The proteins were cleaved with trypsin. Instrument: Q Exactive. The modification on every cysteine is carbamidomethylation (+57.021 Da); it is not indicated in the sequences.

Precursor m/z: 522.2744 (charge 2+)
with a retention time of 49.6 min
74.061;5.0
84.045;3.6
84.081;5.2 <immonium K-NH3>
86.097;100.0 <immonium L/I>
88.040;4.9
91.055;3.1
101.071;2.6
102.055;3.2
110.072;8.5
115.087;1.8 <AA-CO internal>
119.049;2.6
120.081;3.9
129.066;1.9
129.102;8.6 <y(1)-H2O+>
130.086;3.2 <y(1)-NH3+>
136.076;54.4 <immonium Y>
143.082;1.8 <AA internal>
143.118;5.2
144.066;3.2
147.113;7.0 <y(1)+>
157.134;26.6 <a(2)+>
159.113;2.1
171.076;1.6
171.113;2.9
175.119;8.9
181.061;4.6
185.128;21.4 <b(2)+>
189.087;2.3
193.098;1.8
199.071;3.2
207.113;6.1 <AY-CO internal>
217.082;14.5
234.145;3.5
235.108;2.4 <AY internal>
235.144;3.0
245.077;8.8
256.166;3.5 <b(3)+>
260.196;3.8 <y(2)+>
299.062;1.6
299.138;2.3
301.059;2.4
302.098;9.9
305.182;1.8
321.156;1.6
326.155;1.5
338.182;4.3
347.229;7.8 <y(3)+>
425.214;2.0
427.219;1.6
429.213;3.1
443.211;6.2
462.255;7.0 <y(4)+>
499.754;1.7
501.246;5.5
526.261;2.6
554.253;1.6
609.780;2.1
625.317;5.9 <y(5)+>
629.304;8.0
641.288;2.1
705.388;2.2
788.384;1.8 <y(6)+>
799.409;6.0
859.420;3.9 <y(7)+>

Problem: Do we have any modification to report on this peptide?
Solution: Yes, report deamidation on N6.

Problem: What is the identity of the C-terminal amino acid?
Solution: Lysine (K).

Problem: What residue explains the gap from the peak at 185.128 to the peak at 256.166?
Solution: That is a gap of 71.038, so it matches alanine (A) (residue mass 71.037).

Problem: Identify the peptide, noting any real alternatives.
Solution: LAAYYN[+0.9840]SLK [secure, 99%]

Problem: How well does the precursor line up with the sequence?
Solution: The error is +0.7 ppm, given a calculated m/z of 522.2740.

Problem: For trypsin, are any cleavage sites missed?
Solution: The peptide contains none.

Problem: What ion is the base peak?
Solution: m/z 86.097 = immonium L/I; the immonium ion of leucine or isoleucine.